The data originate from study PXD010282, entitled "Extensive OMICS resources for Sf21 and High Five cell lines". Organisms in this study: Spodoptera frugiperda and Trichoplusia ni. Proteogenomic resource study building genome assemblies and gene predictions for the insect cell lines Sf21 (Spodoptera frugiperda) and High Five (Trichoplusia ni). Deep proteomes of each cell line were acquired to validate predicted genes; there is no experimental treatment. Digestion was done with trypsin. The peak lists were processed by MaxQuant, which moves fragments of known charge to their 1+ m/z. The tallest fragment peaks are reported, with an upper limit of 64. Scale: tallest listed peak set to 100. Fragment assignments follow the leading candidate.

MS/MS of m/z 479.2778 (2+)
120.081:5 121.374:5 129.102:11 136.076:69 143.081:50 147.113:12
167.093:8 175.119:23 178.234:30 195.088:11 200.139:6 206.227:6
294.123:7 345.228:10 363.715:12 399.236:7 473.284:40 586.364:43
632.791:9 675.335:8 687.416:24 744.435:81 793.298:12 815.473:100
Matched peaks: y1 +R at 175.12, y3 +AV at 345.23, y4 +Q at 473.28, y5 +L at 586.36, y6 +T at 687.42, y7 +G at 744.44, y8 +A at 815.47, b2 +AA at 143.08, y7-H2O(2+) at 363.72, y8-H2O(2+) at 399.24
Rank 1: AAAGTLQAVR
ID confidence: confident, 99%
Chemical formula: C40H72N14O13
Monoisotopic mass: 956.5403 Da
Error: +0.7 ppm
Cleavages seen: 7 of 9
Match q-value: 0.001
Source protein: Lysine-specific demethylase 6A isoform X1 (LOC113496932, A0A7E5VV36)
Organism: Trichoplusia ni
Observed mass: 956.541 Da